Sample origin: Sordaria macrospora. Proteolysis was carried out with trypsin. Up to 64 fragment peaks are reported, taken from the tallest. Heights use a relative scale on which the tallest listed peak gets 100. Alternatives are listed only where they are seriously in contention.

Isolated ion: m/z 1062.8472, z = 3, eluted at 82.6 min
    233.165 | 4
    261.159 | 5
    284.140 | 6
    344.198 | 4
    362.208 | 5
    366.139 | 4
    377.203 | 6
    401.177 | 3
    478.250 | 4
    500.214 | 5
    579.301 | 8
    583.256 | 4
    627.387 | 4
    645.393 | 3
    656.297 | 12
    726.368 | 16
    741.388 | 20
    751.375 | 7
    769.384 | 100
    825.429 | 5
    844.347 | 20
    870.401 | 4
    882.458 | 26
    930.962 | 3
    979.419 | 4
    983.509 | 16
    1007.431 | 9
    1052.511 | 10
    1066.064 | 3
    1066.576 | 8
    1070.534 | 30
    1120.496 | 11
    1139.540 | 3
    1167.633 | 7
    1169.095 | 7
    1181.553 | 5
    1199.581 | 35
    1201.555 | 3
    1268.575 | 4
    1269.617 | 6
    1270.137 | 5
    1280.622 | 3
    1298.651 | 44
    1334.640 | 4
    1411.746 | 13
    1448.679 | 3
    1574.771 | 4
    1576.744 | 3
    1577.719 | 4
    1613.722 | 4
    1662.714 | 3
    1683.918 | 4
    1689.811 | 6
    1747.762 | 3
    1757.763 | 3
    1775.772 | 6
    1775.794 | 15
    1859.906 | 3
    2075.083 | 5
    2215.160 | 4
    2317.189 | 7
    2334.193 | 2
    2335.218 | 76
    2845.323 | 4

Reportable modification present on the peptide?
Nope.

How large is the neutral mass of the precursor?
Neutral mass = 3 × (m/z − 1.00728) = 3185.520 Da.

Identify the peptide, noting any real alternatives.
ERDPSAIPWSETGADYIVESTGVFTTTEK
Probability correct: 0.99
Alternatives: -

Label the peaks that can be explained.
377.203: y3+, 478.250: y4+, 579.301: y5+, 726.368: y6+, 825.429: y7+, 882.458: y8+, 983.509: y9+, 1070.534: y10+, 1199.581: y11+, 1298.651: y12+, 1411.746: y13+, 1574.771: y14+, 1689.811: y15+, 401.177: b3+, 656.297: b6+, 769.384: b7+, 1052.511: b9+, 1139.540: b10+, 1268.575: b11+, 1775.794: b16+, 1181.553: b22++, 1280.622: y12-H2O+, 751.375: b7-H2O+, 1757.763: b16-H2O+, 741.388: a7+, 284.140: int. PW, 500.214: int. PWSE

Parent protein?
Glyceraldehyde-3-phosphate dehydrogenase (GPD, Q8WZN0), residues 78 to 106.

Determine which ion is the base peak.
The identity of the m/z 769.384 peak is b7+: the first 7 residues (ERDPSAI), charge 1+.

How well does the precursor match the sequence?
The error is +4.9 ppm relative to the theoretical m/z of 1062.8420.